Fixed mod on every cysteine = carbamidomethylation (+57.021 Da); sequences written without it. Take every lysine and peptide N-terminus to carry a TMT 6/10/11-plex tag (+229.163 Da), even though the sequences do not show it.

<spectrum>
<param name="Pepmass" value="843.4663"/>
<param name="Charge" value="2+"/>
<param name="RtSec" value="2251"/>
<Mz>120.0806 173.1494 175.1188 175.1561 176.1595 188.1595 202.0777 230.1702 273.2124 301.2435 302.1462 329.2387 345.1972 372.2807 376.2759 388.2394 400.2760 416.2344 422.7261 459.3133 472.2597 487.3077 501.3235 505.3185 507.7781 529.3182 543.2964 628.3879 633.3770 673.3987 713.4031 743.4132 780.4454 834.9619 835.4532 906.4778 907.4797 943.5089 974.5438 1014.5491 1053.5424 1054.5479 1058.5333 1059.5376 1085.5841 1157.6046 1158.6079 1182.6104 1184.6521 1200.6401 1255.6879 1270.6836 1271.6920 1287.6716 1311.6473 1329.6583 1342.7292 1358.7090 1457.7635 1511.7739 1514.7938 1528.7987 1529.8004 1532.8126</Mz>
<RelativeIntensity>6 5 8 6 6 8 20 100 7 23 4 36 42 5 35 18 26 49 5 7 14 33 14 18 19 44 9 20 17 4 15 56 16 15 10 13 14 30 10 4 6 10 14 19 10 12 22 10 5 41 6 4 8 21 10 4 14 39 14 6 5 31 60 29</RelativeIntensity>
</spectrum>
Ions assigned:
y1 376.2759
y2 505.3185
y3 633.3770
y4 780.4454
y5 943.5089
y5++ 472.2597
y6 1058.5333
y7 1157.6046
y8 1270.6836
b1 345.1972
b2 416.2344
b3 529.3182
b4 628.3879
b5 743.4132
b6 906.4778
b7 1053.5424
y2-H2O 487.3077
a2 388.2394
a3 501.3235
imm F 120.0806
tag ion 230.1702
b6 isotope 907.4797
Peptide call: DAIVDYFQEK
Est. probability: 90%
PTMs: only the fixed ones
Formula: C72[13C]8H122N14[15N]2O23
Precursor error: +6.1 ppm
Matched intensity: 48%

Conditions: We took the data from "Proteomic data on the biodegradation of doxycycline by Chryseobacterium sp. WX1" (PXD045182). Species sampled: Chryseobacterium sp. P567. Experimental condition: strain: WX1; material: cells; time: 24 h; medium: doxycycline degradation medium. Digest: trypsin. Acquisition details: instrument Orbitrap Exploris 480, fragmentation HCD.